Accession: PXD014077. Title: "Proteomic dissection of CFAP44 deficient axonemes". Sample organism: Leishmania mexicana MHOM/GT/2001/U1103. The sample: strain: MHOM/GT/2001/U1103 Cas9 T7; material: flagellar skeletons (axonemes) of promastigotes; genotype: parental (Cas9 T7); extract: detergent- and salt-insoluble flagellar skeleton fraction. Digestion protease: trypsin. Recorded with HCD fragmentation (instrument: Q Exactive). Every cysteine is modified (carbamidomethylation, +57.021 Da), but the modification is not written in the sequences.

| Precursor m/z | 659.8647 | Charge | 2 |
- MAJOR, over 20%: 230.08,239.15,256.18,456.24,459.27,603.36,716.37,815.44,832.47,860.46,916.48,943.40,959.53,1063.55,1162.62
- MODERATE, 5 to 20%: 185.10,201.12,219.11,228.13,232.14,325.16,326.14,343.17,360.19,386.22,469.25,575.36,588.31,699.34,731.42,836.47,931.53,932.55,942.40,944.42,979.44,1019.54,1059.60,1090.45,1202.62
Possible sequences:
* VRFTVQEVQGR - 0.99
Monoisotopic mass: 1317.7153 Da
Matched intensity: 76%
Cleavages seen: 8 of 10
Residues whose order the peaks leave open: V1-R2, G10-R11
Matched peaks: 232.14 -> y2 +GR, 360.19 -> y3 +Q, 459.27 -> y4 +V, 588.31 -> y5 +E, 716.37 -> y6 +Q, 815.44 -> y7 +V, 916.48 -> y8 +T, 1063.55 -> y9 +F, 256.18 -> b2 +VR, 603.36 -> b5 +FTV, 731.42 -> b6 +Q, 860.46 -> b7 +E, 959.53 -> b8 +V, 343.17 -> y3-NH3, 699.34 -> y6-NH3, 1202.62 -> y10-NH3, 239.15 -> b2-NH3, 386.22 -> b3-NH3, 832.47 -> a7, 931.53 -> a8, 201.12 -> int(TV), 228.13 -> int(VQ), 456.24 -> int(VQEV)